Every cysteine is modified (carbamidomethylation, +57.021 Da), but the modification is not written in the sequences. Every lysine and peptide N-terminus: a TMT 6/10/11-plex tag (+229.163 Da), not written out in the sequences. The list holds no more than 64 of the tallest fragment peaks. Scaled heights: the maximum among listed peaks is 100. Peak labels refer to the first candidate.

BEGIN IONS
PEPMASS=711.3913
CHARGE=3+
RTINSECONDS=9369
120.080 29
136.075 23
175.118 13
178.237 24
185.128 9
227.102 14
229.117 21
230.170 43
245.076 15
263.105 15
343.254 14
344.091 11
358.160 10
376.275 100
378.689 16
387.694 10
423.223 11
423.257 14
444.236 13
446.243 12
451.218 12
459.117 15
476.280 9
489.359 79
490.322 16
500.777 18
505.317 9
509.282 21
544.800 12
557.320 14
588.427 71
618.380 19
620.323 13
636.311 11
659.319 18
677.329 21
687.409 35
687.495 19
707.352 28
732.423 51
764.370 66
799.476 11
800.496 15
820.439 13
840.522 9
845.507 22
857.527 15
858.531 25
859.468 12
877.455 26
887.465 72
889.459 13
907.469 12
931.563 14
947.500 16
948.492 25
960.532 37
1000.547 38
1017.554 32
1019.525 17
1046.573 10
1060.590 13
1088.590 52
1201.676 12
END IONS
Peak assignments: {"175.118": "y1", "230.170": "tag ion", "446.243": "b2", "476.280": "y4", "636.311": "y5", "659.319": "b5-H2O", "677.329": "b5", "707.352": "y6", "764.370": "y7", "859.468": "a7", "877.455": "y8", "887.465": "b7", "948.492": "y9", "1000.547": "b8", "1019.525": "y10"}
Likeliest peptide: TN(+0.98)GSSPLLLAALGACSLTR (firm)
Formula: C88[13C]4H159N24[15N]O30S
Precursor error: +0.5 ppm
Intensity explained: 28%
Backbone bonds with an ion: 12 of 18
Protein: ATP-dependent (S)-NAD(P)H-hydrate dehydratase (CARKD, A0ABI7WHA6)
Protein positions: 267-285
Protein's organism: Felis catus
Neutral mass: 2131.152 Da

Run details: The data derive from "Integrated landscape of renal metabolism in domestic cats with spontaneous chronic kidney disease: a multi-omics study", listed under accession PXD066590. Taxonomy: Felis catus. The study profiles metabolic reprogramming in the kidneys of domestic cats with spontaneous chronic kidney disease, comparing healthy controls, early-stage (IRIS 1/2) and late-stage (IRIS 3/4) CKD. Renal cortex and medulla proteomes were measured with TMT 6-plex multiplexing, with pooled reference channels in every set, alongside serum metabolomics and tissue RNA-seq. Sample details: material: kidney cortex. Proteolytic enzyme: trypsin. Data acquired on Orbitrap Fusion Lumos.